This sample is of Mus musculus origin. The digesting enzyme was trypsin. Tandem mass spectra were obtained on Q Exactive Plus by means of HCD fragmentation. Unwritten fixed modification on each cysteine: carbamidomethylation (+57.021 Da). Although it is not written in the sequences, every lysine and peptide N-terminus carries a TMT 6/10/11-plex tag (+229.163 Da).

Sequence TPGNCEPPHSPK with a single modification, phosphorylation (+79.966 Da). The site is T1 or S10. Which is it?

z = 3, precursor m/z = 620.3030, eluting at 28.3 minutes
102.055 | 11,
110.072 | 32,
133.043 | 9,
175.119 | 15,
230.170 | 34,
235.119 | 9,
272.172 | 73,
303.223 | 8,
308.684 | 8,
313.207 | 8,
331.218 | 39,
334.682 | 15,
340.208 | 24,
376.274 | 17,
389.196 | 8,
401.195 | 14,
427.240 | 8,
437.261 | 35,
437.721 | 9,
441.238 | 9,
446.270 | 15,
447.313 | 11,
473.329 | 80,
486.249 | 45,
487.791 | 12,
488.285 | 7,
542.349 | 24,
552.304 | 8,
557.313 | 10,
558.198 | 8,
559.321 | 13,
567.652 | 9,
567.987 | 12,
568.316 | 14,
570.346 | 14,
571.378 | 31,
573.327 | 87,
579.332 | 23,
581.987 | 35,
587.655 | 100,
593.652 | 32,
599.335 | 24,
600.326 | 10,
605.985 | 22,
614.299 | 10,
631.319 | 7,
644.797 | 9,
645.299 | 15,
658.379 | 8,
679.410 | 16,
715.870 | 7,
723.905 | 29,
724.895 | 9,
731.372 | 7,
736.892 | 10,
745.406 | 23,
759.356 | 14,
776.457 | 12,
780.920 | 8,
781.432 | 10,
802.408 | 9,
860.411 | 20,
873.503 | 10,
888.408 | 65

The peptide is TPGNCEPPHS(ph)PK, with the modification on S10. Modification at S10 explains b1+ at 331.218, y6++ at 486.249 and b6+ at 888.408; modification at T1 does not.

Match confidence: very strong
Interpreted peaks: [(102.055, "imm E"), (110.072, "imm H"), (133.043, "imm C(cam)"), (230.170, "intact tag"), (235.119, "internal-PH"), (303.223, "a1+"), (331.218, "b1+"), (340.208, "y4-H3PO4++"), (376.274, "y1+"), (389.196, "y4++"), (437.261, "y6-H3PO4++"), (437.721, "y5++"), (473.329, "y2+"), (486.249, "y6++"), (542.349, "y3-H3PO4+"), (558.198, "internal-PGNCE"), (599.335, "b4+"), (614.299, "p-H2O+++"), (644.797, "b10-H3PO4++"), (679.410, "y4-H3PO4+"), (776.457, "y5-H3PO4+"), (860.411, "a6+"), (888.408, "b6+")]